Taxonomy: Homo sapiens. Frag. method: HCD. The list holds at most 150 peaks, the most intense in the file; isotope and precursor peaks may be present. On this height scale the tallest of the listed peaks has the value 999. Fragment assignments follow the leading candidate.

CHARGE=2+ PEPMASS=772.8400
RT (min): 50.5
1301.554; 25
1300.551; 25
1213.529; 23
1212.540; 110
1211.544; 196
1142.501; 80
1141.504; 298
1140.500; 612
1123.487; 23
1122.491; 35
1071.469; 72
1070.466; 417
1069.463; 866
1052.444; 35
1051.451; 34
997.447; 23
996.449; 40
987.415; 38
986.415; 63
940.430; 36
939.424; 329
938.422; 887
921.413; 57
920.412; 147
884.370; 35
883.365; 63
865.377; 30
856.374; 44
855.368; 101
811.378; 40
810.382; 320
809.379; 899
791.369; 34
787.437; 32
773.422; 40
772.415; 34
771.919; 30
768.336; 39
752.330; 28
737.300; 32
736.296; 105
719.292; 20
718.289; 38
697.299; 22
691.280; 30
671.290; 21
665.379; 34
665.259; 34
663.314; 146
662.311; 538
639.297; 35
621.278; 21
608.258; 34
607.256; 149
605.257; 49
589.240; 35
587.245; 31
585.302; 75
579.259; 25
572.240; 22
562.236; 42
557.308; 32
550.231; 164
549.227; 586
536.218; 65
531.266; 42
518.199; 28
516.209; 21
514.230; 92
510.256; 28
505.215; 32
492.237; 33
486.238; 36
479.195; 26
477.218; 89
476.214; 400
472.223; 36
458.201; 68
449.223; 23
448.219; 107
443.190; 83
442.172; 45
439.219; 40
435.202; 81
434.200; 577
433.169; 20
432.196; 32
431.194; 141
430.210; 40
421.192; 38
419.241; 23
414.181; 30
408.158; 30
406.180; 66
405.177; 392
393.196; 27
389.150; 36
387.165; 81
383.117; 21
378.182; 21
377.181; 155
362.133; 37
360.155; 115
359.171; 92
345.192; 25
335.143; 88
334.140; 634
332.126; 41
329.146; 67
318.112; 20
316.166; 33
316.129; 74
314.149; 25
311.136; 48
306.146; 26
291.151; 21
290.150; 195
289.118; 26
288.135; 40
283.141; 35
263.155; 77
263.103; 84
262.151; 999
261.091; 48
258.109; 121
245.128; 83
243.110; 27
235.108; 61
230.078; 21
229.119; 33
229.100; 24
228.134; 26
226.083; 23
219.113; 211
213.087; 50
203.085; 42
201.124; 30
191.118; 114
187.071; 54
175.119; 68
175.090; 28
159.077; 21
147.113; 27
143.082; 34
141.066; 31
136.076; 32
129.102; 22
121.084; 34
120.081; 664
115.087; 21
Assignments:
  175.119 y1+
  262.151 y2+
  377.181 y3+
  434.200 y4+
  549.227 y5+
  662.311 y6+
  809.379 y7+
  938.422 y8+
  1069.463 y9+
  1140.500 y10+
  1211.544 y11+
  187.071 b2+
  334.140 b3+
  405.177 b4+
  476.214 b5+
  607.256 b6+
  736.296 b7+
  883.365 b8+
  996.449 b9+
  245.128 y2-NH3+
  359.171 y3-H2O+
  360.155 y3-NH3+
  791.369 y7-H2O+
  920.412 y8-H2O+
  1051.451 y9-H2O+
  1052.444 y9-NH3+
  1122.491 y10-H2O+
  562.236 y10-NH3++
  671.290 y12-NH3++
  316.129 b3-H2O+
  387.165 b4-H2O+
  458.201 b5-H2O+
  589.240 b6-H2O+
  718.289 b7-H2O+
  159.077 a2+
  306.146 a3+
  448.219 a5+
  579.259 a6+
  855.368 a8+
  115.087 int AA-CO
  143.082 int AA
  175.090 int AM-CO
  191.118 int FA-CO
  201.124 int LD-CO
  203.085 int AM
  219.113 int FA
  229.119 int LD
  235.108 int DF-CO
  261.091 int ME
  263.103 int DF
  290.150 int FAA
  332.126 int AME
  408.158 int MEF
  421.192 int FAAM
  479.195 int AMEF
  120.081 imm(F)
  121.084 imm(F) isotope
  263.155 y2+ isotope
  291.151 int FAA isotope
  335.143 b3+ isotope
  378.182 y3+ isotope
  406.180 b4+ isotope
  435.202 y4+ isotope
  449.223 a5+ isotope
  477.218 b5+ isotope
  550.231 y5+ isotope
  608.258 b6+ isotope
  663.314 y6+ isotope
  719.292 b7-H2O+ isotope
  737.300 b7+ isotope
  810.382 y7+ isotope
  856.374 a8+ isotope
  884.370 b8+ isotope
  921.413 y8-H2O+ isotope
  939.424 y8+ isotope
  940.430 y8+ 2nd isotope
  997.447 b9+ isotope
  1070.466 y9+ isotope
  1071.469 y9+ 2nd isotope
  1123.487 y10-H2O+ isotope
  1141.504 y10+ isotope
  1142.501 y10+ 2nd isotope
  1212.540 y11+ isotope
Possible identities: {"ADFAAMEFLDGDSR": "99%"}
PTMs: none; Theoretical neutral mass: 1543.6613 Da; Precursor neutral mass: 1543.665 Da